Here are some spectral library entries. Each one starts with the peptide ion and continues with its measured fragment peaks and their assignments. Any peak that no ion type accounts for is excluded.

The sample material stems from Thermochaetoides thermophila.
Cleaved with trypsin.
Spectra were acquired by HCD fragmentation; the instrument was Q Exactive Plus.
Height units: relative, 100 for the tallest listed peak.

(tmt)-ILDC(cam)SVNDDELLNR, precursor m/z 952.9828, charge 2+
<pre>
    175.118 <31> y(1)
    230.170 <96> cleaved tag
    272.134 <15> y(2)-NH3
    289.161 <7> y(2)
    315.258 <51> a(1)
    343.253 <75> b(1)
    345.103 <6> internal NDD
    385.218 <6> y(3)-NH3
    402.245 <7> y(3)
    456.337 <31> b(2)
    515.329 <27> y(4)
    571.364 <100> b(3)
    626.358 <6> y(5)-H2O
    644.372 <86> y(5)
    703.397 <7> a(4)
    731.395 <17> b(4)
    759.398 <67> y(6)
    790.431 <6> a(5)
    818.426 <26> b(5)
    874.420 <10> y(7)
    889.501 <9> a(6)
    917.495 <34> b(6)
    943.981 <26> parent-H2O^2
    944.466 <60> parent-NH3^2
    988.467 <21> y(8)
    1031.537 <12> b(7)
    1087.535 <17> y(9)
    1146.564 <35> b(8)
    1174.566 <20> y(10)
    1261.590 <44> b(9)
    1317.576 <10> y(11)-NH3
    1334.598 <71> y(11)
    1390.632 <27> b(10)
    1432.597 <5> y(12)-NH3
    1449.623 <32> y(12)
    1503.706 <11> b(11)
    1562.711 <43> y(13)
    1616.795 <6> b(12)
</pre>
Chance of being right: 99%

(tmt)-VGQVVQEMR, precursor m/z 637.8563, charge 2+
<pre>
    158.092 <13> y(1)-NH3
    175.118 <43> y(1)
    230.170 <90> cleaved tag
    258.107 <5> internal QE
    289.132 <17> y(2)-NH3
    301.243 <33> a(1)
    306.158 <100> y(2)
    329.237 <33> b(1)
    386.259 <10> b(2)
    435.201 <6> y(3)
    486.325 <6> a(3)
    514.317 <36> b(3)
    546.232 <7> y(4)-NH3
    563.261 <9> y(4)
    585.390 <11> a(4)
    613.386 <52> b(4)
    629.347 <20> parent-NH3^2
    662.328 <11> y(5)
    712.454 <59> b(5)
    761.395 <14> y(6)
    812.517 <7> a(6)
    840.512 <39> b(6)
    889.452 <7> y(7)
    941.557 <17> a(7)
    946.474 <100> y(8)
    969.554 <85> b(7)
    1100.593 <16> b(8)
</pre>
Chance of being right: 99%

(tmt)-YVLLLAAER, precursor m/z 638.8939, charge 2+
<pre>
    112.087 <6> Imm-R-NH3
    136.075 <8> Imm-Y
    158.092 <11> y(1)-NH3
    175.119 <85> y(1)
    201.087 <8> internal AE
    230.170 <77> cleaved tag
    287.134 <14> y(2)-NH3
    304.160 <5> y(2)
    358.171 <17> y(3)-NH3
    365.238 <24> a(1)
    375.198 <5> y(3)
    393.232 <49> b(1)
    429.208 <8> y(4)-NH3
    446.234 <10> y(4)
    464.306 <13> a(2)
    492.301 <42> b(2)
    559.318 <16> y(5)
    577.389 <4> a(3)
    605.385 <61> b(3)
    629.889 <7> parent-H2O^2
    672.403 <22> y(6)
    690.475 <4> a(4)
    718.469 <100> b(4)
    785.487 <48> y(7)
    831.553 <60> b(5)
    884.555 <58> y(8)
    902.590 <44> b(6)
    973.626 <23> b(7)
    1102.667 <16> b(8)
</pre>
Chance of being right: 99%

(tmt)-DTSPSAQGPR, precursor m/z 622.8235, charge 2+
<pre>
    155.081 <7> internal GP
    158.091 <10> y(1)-NH3
    175.118 <15> y(1)
    230.169 <47> cleaved tag
    255.144 <46> y(2)-NH3
    272.168 <10> y(2)
    312.165 <49> y(3)-NH3
    329.191 <10> y(3)
    345.196 <57> b(1)
    418.249 <9> a(2)
    446.242 <21> b(2)
    505.279 <12> a(3)
    533.275 <53> b(3)
    613.817 <67> parent-H2O^2
    712.373 <45> y(7)
    717.357 <32> b(5)
    760.401 <18> a(6)
    788.397 <45> b(6)
    799.403 <38> y(8)
    888.460 <12> a(7)
    900.451 <100> y(9)
    916.457 <77> b(7)
    955.467 <10> b(8)-H2O
    956.446 <8> b(8)-NH3
    973.477 <52> b(8)
</pre>
Chance of being right: 99%

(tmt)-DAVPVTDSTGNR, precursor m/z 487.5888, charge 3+
<pre>
    158.092 <1> y(1)-NH3
    169.133 <8> internal VP-CO
    171.076 <2> internal ST-H2O
    175.119 <5> y(1)
    189.087 <2> internal ST
    197.128 <4> internal VP
    217.081 <3> internal TD
    230.170 <3> cleaved tag
    272.135 <2> y(2)-NH3
    280.165 <2> internal PVT-H2O
    298.175 <2> internal PVT
    329.156 <2> y(3)-NH3
    345.196 <4> b(1)
    346.182 <6> y(3)
    388.238 <5> a(2)
    413.204 <1> internal PVTD
    416.233 <29> b(2)
    430.202 <1> y(4)-NH3
    447.230 <7> y(4)
    464.727 <2> y(9)-H2O^2
    515.302 <100> b(3)
    516.254 <2> y(5)-H2O
    517.234 <1> y(5)-NH3
    534.262 <28> y(5)
    612.354 <4> b(4)
    631.279 <2> y(6)-H2O
    632.265 <1> y(6)-NH3
    649.289 <20> y(6)
    683.428 <3> a(5)
    711.423 <12> b(5)
    732.326 <4> y(7)-H2O
    750.336 <40> y(7)
    831.394 <2> y(8)-H2O
    849.405 <6> y(8)
    928.443 <1> y(9)-H2O
    946.458 <2> y(9)
</pre>
Chance of being right: 99%

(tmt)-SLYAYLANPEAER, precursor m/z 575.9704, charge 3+
<pre>
    102.055 <3> Imm-E
    136.075 <53> Imm-Y
    175.118 <11> y(1)
    227.102 <6> internal PE
    230.170 <9> cleaved tag
    298.138 <2> internal PEA
    301.150 <15> y(5)^2
    317.201 <3> b(1)
    341.144 <8> internal NPE
    358.171 <3> y(6)^2
    375.197 <11> y(3)
    430.285 <10> b(2)
    486.230 <4> y(4)-H2O
    504.240 <8> y(4)
    584.266 <5> y(5)-NH3
    593.348 <28> b(3)
    601.293 <63> y(5)
    636.390 <4> a(4)
    664.385 <100> b(4)
    698.308 <7> y(6)-NH3
    715.335 <33> y(6)
    769.346 <4> y(7)-NH3
    786.372 <43> y(7)
    799.451 <10> a(5)
    827.448 <94> b(5)
    899.456 <11> y(8)
    940.531 <14> b(6)
    1011.567 <7> b(7)
</pre>
Chance of being right: 99%